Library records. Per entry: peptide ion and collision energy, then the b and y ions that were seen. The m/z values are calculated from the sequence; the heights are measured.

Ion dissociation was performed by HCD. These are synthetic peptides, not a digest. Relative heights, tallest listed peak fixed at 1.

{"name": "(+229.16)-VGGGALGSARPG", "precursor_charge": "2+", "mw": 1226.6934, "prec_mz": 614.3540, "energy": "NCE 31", "ms2": [[173.09,0.220,"y2"],[329.19,0.020,"y3"],[329.24,0.290,"b1"],[386.26,0.060,"b2"],[400.23,0.020,"y4"],[443.28,0.040,"b3"],[500.30,0.020,"b4"],[528.31,1.000,"b10^2"],[544.28,0.040,"y6"],[571.34,0.100,"b5"],[576.84,0.050,"b11^2"],[657.37,0.030,"y7"],[684.42,0.100,"b6"],[728.40,0.020,"y8"],[741.45,0.060,"b7"],[785.43,0.030,"y9"],[828.48,0.050,"b8"],[842.45,0.040,"y10"],[899.47,0.360,"y11"]]}

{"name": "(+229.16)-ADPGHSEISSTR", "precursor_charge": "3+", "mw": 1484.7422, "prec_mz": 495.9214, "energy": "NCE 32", "ms2": [[175.12,0.090,"y1"],[301.21,0.020,"b1"],[354.19,0.100,"b5^2"],[397.70,0.090,"b6^2"],[416.23,1.000,"b2"],[450.23,0.170,"y4"],[458.73,0.180,"y8^2"],[462.22,0.070,"b7^2"],[487.24,0.070,"y9^2"],[535.76,0.420,"y10^2"],[563.31,0.180,"y5"],[570.31,0.330,"b4"],[692.36,0.200,"y6"],[779.39,0.460,"y7"],[916.45,0.030,"y8"],[973.47,0.030,"y9"]]}

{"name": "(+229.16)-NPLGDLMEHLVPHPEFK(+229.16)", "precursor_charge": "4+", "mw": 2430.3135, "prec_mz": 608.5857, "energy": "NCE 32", "ms2": [[344.21,0.136,"b1"],[375.22,1.000,"y4^2"],[376.28,0.153,"y1"],[443.75,0.051,"y5^2"],[444.93,0.153,"y9^3"],[487.94,0.034,"y10^3"],[492.28,0.153,"y6^2"],[523.34,0.441,"y2"],[531.62,0.068,"y11^3"],[541.81,0.102,"y7^2"],[554.35,0.034,"b3"],[561.63,0.034,"b13^3"],[569.31,0.136,"y12^3"],[598.36,0.119,"y8^2"],[618.82,0.373,"b9^2"],[637.00,0.051,"b15^3"],[652.39,0.203,"y3"],[666.88,0.203,"y9^2"],[675.36,0.322,"b10^2"],[696.71,0.034,"y16^3"],[724.89,0.441,"b11^2"],[726.40,0.475,"b5"],[731.41,0.119,"y10^2"],[749.44,0.356,"y4"],[773.42,0.034,"b12^2"],[796.93,0.068,"y11^2"],[839.48,0.186,"b6"],[841.95,0.288,"b13^2"],[886.50,0.017,"y5"],[939.49,0.034,"y14^2"],[970.52,0.068,"b7"],[983.55,0.169,"y6"],[1099.57,0.153,"b8"],[1349.71,0.017,"b10"],[1448.78,0.051,"b11"]]}

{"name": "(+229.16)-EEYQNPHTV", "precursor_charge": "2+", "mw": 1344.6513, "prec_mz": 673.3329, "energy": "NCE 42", "ms2": [[110.07,0.330,"H immonium"],[219.13,0.050,"y2"],[356.19,0.120,"y3"],[359.21,0.220,"b1"],[453.25,0.070,"y4"],[488.26,0.800,"b2"],[564.27,0.030,"b7^2"],[614.79,0.030,"b8^2"],[651.32,0.760,"b3"],[779.38,0.970,"b4"],[893.42,1.000,"b5"],[990.47,0.010,"b6"]]}

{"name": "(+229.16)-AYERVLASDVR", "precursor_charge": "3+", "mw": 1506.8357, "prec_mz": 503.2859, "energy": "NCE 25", "ms2": [[175.12,0.024,"y1"],[274.19,0.780,"y2"],[375.21,0.012,"b4^2"],[547.28,0.012,"y5"],[617.84,1.000,"b9^2"],[667.37,0.024,"b10^2"]]}

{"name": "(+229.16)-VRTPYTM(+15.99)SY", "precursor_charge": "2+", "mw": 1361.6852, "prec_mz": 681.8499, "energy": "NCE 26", "ms2": [[182.08,0.260,"y1"],[269.11,0.470,"y2"],[329.24,0.110,"b1"],[416.15,0.170,"y3"],[423.76,0.120,"b5^2"],[474.28,0.290,"b6^2"],[485.34,0.100,"b2"],[517.20,0.110,"y4"],[547.80,0.720,"b7^2"],[586.39,0.140,"b3"],[591.31,1.000,"b8^2"],[777.31,0.240,"y6"],[846.50,0.250,"b5"],[878.36,0.060,"y7"],[947.55,0.290,"b6"],[1034.46,0.120,"y8"],[1094.59,0.200,"b7"]]}

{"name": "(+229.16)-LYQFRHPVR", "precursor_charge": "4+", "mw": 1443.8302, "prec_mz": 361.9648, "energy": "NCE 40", "ms2": [[175.12,1.000,"y1"],[186.12,0.270,"y3^2"],[254.65,0.050,"y4^2"],[274.19,0.870,"y2"],[332.70,0.020,"y5^2"],[343.25,0.940,"b1"],[371.24,0.630,"y3"],[406.24,0.050,"y6^2"],[469.28,0.050,"b5^2"],[470.27,0.030,"y7^2"],[506.32,0.300,"b2"],[508.30,0.120,"y4"],[551.80,0.020,"y8^2"],[634.38,0.190,"b3"],[781.44,0.060,"b4"]]}

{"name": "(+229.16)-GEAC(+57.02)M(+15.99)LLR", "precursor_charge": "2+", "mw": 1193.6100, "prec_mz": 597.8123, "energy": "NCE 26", "ms2": [[175.12,1.000,"y1"],[287.19,0.060,"b1"],[288.20,0.100,"y2"],[416.23,0.380,"b2"],[454.72,0.070,"y7^2"],[487.27,0.070,"b3"],[647.30,0.150,"b4"],[779.39,0.240,"y6"],[794.34,0.370,"b5"],[907.42,0.540,"b6"],[1020.51,0.570,"b7"]]}

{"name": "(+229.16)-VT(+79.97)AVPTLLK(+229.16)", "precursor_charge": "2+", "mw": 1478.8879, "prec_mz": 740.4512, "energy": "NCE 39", "ms2": [[329.24,0.340,"b1"],[376.28,0.480,"y1"],[400.78,0.010,"y5^2"],[489.36,0.230,"y2"],[510.25,0.080,"b2"],[581.29,0.080,"b3"],[602.44,0.130,"y3"],[680.36,0.170,"b4"],[703.49,0.060,"y4"],[800.54,1.000,"y5"],[899.61,0.100,"y6"],[970.65,0.130,"y7"]]}